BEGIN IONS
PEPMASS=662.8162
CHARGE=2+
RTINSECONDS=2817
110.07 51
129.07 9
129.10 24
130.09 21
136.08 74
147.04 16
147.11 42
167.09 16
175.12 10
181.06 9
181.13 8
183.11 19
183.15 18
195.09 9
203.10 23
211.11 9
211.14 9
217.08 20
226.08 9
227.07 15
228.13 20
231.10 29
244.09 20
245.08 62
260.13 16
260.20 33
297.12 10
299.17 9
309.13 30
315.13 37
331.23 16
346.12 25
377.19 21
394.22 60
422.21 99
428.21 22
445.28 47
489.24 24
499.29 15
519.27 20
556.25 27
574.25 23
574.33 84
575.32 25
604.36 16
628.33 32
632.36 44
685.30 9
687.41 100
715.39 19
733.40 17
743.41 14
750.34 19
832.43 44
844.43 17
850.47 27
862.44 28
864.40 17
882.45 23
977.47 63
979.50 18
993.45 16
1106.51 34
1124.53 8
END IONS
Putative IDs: {"TEDEYLENALK": "confident"}
Chemical formula: C57H89N13O23 | Explained intensity: 36%
Peak annotations: 147.11 is y1, 260.20 is y2, 331.23 is y3, 445.28 is y4, 574.33 is y5, 687.41 is y6, 850.47 is y7, 231.10 is b2, 346.12 is b3, 129.10 is y1-18, 130.09 is y1-17, 203.10 is a2, 297.12 is int. ENA-18, 299.17 is int. NAL, 315.13 is int. ENA, 428.21 is int. LENA, 136.08 is imm Y

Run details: The sample analysed here came from Homo sapiens. Fragmentation was carried out by HCD.